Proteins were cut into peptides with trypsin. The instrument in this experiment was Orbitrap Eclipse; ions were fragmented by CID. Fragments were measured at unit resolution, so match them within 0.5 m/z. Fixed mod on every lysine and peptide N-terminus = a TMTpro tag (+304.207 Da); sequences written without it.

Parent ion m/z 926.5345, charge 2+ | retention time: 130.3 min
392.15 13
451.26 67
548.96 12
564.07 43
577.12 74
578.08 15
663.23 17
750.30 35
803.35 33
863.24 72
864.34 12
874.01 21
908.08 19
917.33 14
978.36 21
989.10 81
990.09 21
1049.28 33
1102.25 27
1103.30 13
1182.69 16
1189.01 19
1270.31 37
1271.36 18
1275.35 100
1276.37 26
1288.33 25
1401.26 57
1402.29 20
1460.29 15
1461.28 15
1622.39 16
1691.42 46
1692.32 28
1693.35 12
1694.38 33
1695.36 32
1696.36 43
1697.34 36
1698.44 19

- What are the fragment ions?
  [(451.26, "y1 +K"), (564.07, "y2 +L"), (663.23, "y3 +V"), (750.30, "y4 +S"), (863.24, "y5 +L"), (978.36, "y6 +D"), (1049.28, "y7 +A"), (1275.35, "y9 +PE"), (392.15, "b1 +S"), (577.12, "b3 +AN"), (803.35, "b5 +PE"), (874.01, "b6 +A"), (989.10, "b7 +D"), (1102.25, "b8 +L"), (1288.33, "b10 +SV"), (1401.26, "b11 +L"), (1270.31, "b10-H2O"), (548.96, "a3"), (917.33, "precursor-H2O^2+"), (578.08, "b3 M+1"), (864.34, "y5 M+1"), (990.09, "b7 M+1"), (1103.30, "b8 M+1"), (1276.37, "y9 M+1"), (1402.29, "b11 M+1")]

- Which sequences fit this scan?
  * SANPEADLSVLK | 0.99

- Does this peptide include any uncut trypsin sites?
  There are none.